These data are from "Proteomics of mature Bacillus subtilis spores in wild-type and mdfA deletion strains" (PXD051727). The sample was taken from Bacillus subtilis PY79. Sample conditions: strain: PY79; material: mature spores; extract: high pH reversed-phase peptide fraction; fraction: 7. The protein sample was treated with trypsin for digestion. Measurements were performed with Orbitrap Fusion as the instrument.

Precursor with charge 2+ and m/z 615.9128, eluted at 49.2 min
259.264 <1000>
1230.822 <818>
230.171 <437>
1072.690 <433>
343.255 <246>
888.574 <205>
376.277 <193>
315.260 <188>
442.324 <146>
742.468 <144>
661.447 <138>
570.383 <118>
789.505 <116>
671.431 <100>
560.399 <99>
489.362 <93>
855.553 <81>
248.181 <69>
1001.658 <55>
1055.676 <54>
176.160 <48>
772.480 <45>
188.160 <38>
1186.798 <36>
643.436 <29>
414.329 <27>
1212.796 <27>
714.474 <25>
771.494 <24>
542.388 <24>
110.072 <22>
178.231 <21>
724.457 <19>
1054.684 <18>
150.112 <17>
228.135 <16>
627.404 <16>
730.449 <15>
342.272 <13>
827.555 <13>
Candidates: {"[TMT6plex]-IVQTAIK[TMT6plex]": 0.99}
Molecular formula: C51[13C]8H105N11[15N]2O14 | Calculated mass: 1229.8113 Da | Mass error: -0.2 ppm | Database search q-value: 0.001 | Observed mass: 1229.811 Da | Termini: one end was not made by the enzyme | Residues whose order the peaks leave open: none
Fragment annotation: tag ion at 230.171, a1 at 315.260, b1 at 343.255, y1 at 376.277, a2 at 414.329, b2 at 442.324, y2 at 489.362, a3 at 542.388, y3 at 560.399, b3 at 570.383, y4-H2O at 643.436, y4 at 661.447, b4 at 671.431, a5 at 714.474, b5-H2O at 724.457, b5 at 742.468, y5-H2O at 771.494, y5-NH3 at 772.480, y5 at 789.505, a6 at 827.555, b6 at 855.553, y6 at 888.574, precursor at 1230.822